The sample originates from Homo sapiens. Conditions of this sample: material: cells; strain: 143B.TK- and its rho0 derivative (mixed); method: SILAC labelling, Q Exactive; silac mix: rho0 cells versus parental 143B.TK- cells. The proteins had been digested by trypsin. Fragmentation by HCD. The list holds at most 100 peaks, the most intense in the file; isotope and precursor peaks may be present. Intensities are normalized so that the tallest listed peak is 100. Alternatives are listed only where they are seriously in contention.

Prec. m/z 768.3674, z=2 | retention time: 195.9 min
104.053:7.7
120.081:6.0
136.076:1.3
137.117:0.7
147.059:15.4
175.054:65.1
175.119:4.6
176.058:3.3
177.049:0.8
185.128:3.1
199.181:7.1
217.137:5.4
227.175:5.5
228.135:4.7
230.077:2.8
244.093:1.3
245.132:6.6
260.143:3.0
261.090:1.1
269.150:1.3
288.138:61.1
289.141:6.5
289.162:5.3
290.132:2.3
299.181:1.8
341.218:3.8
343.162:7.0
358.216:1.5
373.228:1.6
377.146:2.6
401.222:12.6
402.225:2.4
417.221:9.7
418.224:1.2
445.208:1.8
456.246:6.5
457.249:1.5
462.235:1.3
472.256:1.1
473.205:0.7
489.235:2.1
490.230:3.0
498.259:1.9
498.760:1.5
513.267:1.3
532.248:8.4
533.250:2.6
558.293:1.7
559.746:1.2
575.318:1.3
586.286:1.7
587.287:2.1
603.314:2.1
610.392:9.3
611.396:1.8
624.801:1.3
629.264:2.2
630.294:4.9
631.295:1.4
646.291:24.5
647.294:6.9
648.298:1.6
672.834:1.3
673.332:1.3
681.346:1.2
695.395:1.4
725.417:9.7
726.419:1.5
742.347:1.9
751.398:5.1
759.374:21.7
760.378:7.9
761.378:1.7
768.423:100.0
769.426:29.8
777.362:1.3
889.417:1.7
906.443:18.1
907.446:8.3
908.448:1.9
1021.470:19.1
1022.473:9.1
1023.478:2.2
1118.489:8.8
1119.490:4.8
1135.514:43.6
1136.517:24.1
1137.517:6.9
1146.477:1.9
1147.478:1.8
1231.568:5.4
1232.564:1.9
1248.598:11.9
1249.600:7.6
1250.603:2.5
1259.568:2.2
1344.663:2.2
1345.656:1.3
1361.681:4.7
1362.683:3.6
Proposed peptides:
#1 (carb)-MLLNDFLNDQNR, 99%
Protein: Hydroxymethylglutaryl-CoA synthase, cytoplasmic (HMGCS1, Q01581); Protein positions: 278-289; Order not shown by the fragments: none
Peak labels: 104.053 is Imm-M, 120.081 is Imm-F, 147.059 is a1+, 175.054 is b1+, 175.119 is y1+, 176.058 is b1+ M+1, 199.181 is int. LL-CO, 227.175 is int. LL, 228.135 is int. LN, 230.077 is int. ND, 244.093 is int. DQ, 260.143 is a2+, 288.138 is b2+, 289.141 is b2+ M+1, 289.162 is y2+, 341.218 is int. LLN, 343.162 is int. LND, 373.228 is a3+, 377.146 is int. NDF, 401.222 is b3+, 402.225 is b3+ M+1, 417.221 is y3+, 418.224 is y3+ M+1, 445.208 is y7-NH3++, 456.246 is int. LLND, 457.249 is int. LLND M+1, 490.230 is int. LNDF, 532.248 is y4+, 533.250 is y4+ M+1, 559.746 is y9-NH3++, 624.801 is y10++, 629.264 is y5-NH3+, 630.294 is b5+, 631.295 is b5+ M+1, 646.291 is y5+, 647.294 is y5+ M+1, 648.298 is y5+ M+2, 672.834 is y11-NH3++, 673.332 is y11-NH3++ M+1, 681.346 is y11++, 742.347 is y6-NH3+, 759.374 is y6+, 760.378 is y6+ M+1, 761.378 is y6+ M+2, 777.362 is b6+, 889.417 is y7-NH3+, 906.443 is y7+, 907.446 is y7+ M+1, 908.448 is y7+ M+2, 1021.470 is y8+, 1022.473 is y8+ M+1, 1023.478 is y8+ M+2, 1118.489 is y9-NH3+, 1119.490 is y9-NH3+ M+1, 1135.514 is y9+, 1136.517 is y9+ M+1, 1137.517 is y9+ M+2, 1231.568 is y10-NH3+, 1232.564 is y10-NH3+ M+1, 1248.598 is y10+, 1249.600 is y10+ M+1, 1250.603 is y10+ M+2, 1344.663 is y11-NH3+, 1345.656 is y11-NH3+ M+1, 1361.681 is y11+, 1362.683 is y11+ M+1